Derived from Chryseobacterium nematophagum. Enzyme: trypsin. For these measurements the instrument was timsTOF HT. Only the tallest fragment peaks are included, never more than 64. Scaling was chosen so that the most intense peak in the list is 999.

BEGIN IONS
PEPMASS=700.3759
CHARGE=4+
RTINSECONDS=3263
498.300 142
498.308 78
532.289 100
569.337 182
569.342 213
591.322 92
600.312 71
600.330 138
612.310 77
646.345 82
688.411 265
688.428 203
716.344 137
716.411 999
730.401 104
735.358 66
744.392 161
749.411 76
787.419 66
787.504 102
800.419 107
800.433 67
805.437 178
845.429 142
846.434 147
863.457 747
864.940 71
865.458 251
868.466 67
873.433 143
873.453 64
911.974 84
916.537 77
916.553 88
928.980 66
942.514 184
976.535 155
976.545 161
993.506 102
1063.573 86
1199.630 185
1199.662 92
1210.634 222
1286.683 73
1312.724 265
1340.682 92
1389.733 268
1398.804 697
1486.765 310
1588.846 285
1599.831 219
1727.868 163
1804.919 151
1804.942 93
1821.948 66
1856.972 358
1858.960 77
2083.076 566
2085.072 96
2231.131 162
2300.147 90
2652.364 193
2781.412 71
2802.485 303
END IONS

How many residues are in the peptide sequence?
Residue count: 24.

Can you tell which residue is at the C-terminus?
Lysine, K.

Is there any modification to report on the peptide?
None.

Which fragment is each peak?
749.411: y6
863.457: y8
976.535: y9
1063.573: y10
532.289: y10^2+
1210.634: y11
1486.765: y13
1599.831: y14
800.419: y14^2+
864.940: y15^2+
1856.972: y16
928.980: y16^2+
993.506: y17^2+
2083.076: y18
498.300: b4
569.342: b5
716.411: b6
942.514: b8
1199.630: b10
600.330: b10^2+
1312.724: b11
730.401: b12^2+
1588.846: b13
868.466: b14^2+
911.974: b15^2+
2652.364: b23
846.434: y8-17
735.358: y13-17^2+
591.322: b10-18^2+
1804.919: b15-18
688.411: a6
744.392: internal PEKELF

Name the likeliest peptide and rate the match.
1. RVIEAFPEKELFEFSIGGMRPFAK (0.99)

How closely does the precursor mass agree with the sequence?
The calculated m/z is 700.3729, so the error is +4.3 ppm.

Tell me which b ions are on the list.
b4, b5, b6, b8, b10, b11, b12, b13, b14, b15 and b23.

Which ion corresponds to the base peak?
The ion at m/z 716.411 is b6, corresponding to the first 6 residues (RVIEAF), charge 1+.

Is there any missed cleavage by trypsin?
Count: 2. Location: after R1 and K9.